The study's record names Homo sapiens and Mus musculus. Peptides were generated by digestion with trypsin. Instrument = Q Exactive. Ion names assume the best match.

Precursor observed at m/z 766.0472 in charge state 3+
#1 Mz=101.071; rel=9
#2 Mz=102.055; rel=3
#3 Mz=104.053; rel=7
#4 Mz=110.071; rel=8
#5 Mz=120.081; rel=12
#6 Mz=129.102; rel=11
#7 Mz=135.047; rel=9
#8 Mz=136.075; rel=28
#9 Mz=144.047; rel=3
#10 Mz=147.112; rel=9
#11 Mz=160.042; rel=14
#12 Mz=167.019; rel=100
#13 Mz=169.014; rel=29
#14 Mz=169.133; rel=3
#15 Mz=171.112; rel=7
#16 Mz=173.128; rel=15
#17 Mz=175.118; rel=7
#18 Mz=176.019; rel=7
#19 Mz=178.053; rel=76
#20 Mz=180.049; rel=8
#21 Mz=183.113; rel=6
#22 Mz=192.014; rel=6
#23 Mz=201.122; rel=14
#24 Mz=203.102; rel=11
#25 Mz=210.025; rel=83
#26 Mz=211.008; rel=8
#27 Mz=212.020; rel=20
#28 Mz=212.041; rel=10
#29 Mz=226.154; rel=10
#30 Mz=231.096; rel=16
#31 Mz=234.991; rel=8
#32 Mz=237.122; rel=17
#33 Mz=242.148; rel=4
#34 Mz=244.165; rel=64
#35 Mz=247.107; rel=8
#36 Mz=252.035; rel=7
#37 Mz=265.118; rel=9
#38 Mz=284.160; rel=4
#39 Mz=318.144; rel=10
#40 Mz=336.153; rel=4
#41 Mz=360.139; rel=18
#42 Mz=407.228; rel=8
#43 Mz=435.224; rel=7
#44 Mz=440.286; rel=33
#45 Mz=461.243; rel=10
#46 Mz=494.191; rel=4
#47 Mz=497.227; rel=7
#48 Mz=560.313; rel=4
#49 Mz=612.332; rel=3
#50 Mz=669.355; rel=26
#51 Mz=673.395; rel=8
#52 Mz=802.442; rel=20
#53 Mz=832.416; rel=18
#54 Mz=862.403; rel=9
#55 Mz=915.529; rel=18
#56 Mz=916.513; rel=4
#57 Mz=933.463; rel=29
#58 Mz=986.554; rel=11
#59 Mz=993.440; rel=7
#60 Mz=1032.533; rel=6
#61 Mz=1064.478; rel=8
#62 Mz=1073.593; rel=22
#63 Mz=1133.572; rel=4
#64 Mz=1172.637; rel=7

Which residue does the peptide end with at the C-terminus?
K (lysine).

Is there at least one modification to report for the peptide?
Modifications to report: none.

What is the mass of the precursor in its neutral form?
It comes to 2295.120 Da, via (m/z − 1.00728) × 3.

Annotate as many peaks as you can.
101.071	immonium Q
104.053	immonium M
129.102	y1-H2O
136.075	immonium Y
147.112	y1
226.154	y2-H2O
237.122	a2
244.165	y2
247.107	b2-H2O
265.118	b2
318.144	b3-H2O
336.153	b3
407.228	a4
435.224	b4
440.286	y4
612.332	y6
669.355	y7
832.416	y8
862.403	b8
933.463	y9
993.440	b9
1032.533	y10
1064.478	b10
1133.572	y11

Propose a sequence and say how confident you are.
YTAVQQGNMAVTVTYGGDPVPK, 0.99

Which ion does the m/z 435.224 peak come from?
Ion: b4. m/z: 435.224. Corresponds to the first 4 residues (YTAV), charge 1+.

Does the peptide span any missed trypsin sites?
Missed cleavages: none.

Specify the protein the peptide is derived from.
Filamin-C (FLNC, Q14315, Homo sapiens), residues 932 to 953; it is shared, with other genes numbering 1.

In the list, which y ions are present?
y1, y2, y4, y6, y7, y8, y9, y10 and y11.